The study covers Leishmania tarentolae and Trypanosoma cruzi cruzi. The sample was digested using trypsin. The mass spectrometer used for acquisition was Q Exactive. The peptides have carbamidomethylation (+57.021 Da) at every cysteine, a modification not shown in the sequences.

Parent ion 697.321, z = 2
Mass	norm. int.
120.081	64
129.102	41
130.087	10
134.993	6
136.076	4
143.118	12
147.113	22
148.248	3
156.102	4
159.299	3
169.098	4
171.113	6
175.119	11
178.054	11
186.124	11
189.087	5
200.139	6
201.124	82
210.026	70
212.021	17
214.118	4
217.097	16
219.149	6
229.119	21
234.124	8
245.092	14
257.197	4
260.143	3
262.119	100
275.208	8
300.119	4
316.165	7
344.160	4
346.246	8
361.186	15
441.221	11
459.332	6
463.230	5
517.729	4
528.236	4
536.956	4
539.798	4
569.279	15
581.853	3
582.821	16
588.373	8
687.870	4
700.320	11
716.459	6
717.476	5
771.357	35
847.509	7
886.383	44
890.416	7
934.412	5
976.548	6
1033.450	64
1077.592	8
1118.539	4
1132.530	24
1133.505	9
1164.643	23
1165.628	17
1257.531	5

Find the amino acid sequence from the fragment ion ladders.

The precursor, m/z 697.321 with charge state 2+, has neutral mass 1392.627 Da.

In the y series, reading runs from the C-terminus and begins at water plus a proton (19.018):
y1 175.119: +156.101 = R
y3 441.221: +266.102 = tentatively E + H, order unknown
y4 569.279: +128.058 = Q
y5 700.320: +131.041 = M
y6 771.357: +71.037 = A
y7 886.383: +115.026 = D
y8 1033.450: +147.067 = F
y9 1132.530: +99.080 = V
Mass difference, last y ion to MH+: 261.10 = tentatively F + N, order unknown

The b series is read from the N-terminus and starts from a proton (1.007):
b2 262.119: +261.112 = tentatively F + N, order unknown
b3 361.186: +99.067 = V

What the steps support is {261.112}VFDAMQ{266.102}R; they leave the rest open.

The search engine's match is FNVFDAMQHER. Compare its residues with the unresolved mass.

Gap 261.112 -> FN (261.111)
Gap 266.102 -> HE (266.102)
The peptide's calculated mass is 1392.624 Da.

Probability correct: 99%
Explained peaks:
175.119 → y1 +R
441.221 → y3 +HE
569.279 → y4 +Q
700.320 → y5 +M
771.357 → y6 +A
886.383 → y7 +D
1033.450 → y8 +F
1132.530 → y9 +V
262.119 → b2 +FN
361.186 → b3 +V
245.092 → b2-NH3
344.160 → b3-NH3
234.124 → a2
186.124 → int NV-CO
214.118 → int NV
120.081 → imm(F)